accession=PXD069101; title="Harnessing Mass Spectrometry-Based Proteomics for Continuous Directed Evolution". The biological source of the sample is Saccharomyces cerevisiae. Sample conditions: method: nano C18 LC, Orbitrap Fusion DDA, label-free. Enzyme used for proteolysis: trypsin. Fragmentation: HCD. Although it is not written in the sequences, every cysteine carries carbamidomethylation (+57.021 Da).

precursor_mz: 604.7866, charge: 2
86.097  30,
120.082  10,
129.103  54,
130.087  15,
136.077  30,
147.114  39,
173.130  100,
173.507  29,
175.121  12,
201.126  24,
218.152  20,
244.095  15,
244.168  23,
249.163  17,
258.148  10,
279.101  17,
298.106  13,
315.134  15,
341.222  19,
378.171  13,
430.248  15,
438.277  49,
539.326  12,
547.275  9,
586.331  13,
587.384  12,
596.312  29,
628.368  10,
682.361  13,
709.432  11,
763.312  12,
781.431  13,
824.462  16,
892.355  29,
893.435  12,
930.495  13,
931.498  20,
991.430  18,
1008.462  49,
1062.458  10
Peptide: DRDNFDEVAK - fairly confident
Modified residues: none
Monoisotopic mass: 1207.5469 Da
Error: +9.7 ppm
Explained intensity: 28%
Measured neutral mass: 1207.559 Da
Order taken from the database: R2-D6
Peak annotations: 120.082 is imm(F), 129.103 is y1-H2O, 130.087 is y1-NH3, 147.114 is y1, 201.126 is y2-NH3, 218.152 is y2, 547.275 is y9^2+, 763.312 is b6, 892.355 is b7, 991.430 is b8, 1062.458 is b9